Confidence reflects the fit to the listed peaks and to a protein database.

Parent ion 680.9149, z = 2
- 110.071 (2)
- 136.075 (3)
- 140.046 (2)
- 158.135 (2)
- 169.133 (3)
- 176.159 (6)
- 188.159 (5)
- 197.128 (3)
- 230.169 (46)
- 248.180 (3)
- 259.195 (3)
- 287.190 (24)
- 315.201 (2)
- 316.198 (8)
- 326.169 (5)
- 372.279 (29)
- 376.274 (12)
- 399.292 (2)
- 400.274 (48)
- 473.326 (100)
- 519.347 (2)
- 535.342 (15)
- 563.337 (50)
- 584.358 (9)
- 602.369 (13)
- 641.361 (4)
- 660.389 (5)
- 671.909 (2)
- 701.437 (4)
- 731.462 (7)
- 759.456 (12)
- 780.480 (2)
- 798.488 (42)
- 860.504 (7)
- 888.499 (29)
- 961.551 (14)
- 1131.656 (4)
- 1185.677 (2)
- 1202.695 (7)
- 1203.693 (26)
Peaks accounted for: 473.326: y2, 563.337: b3, 400.274: b2, 230.169: whole tag, 798.488: y5, 372.279: a2, 888.499: b6, 287.190: b1, 535.342: a3, 961.551: y6, 602.369: y3, 759.456: b5, 376.274: y1, 584.358: y3-H2O, 731.462: a5, 860.504: a6, 660.389: b4, 326.169: int PVE, 701.437: y4, 259.195: a1, 197.128: int PV, 136.075: imm(Y), 169.133: int PV-CO, 671.909: prec-H2O++, 780.480: y5-H2O
Leading candidate: [+229.1629]-GIYPVEPK[+229.1629]
Estimated confidence: 99%
PTMs: a TMT 6/10/11-plex tag on the N-terminus and a TMT 6/10/11-plex tag on K8 | Error: -1.1 ppm | Explained intensity: 86% | Protein: Pescadillo homolog (v1g194255, A7SWH1) | Neutral mass: 1359.815 Da | Residues the ladder does not order: none

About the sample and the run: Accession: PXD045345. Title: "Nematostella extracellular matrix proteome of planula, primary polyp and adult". The sample was obtained from Nematostella vectensis. Sample details: material: decellularized mesoglea (extracellular matrix). Proteolytic enzyme: trypsin. The instrument was Q Exactive.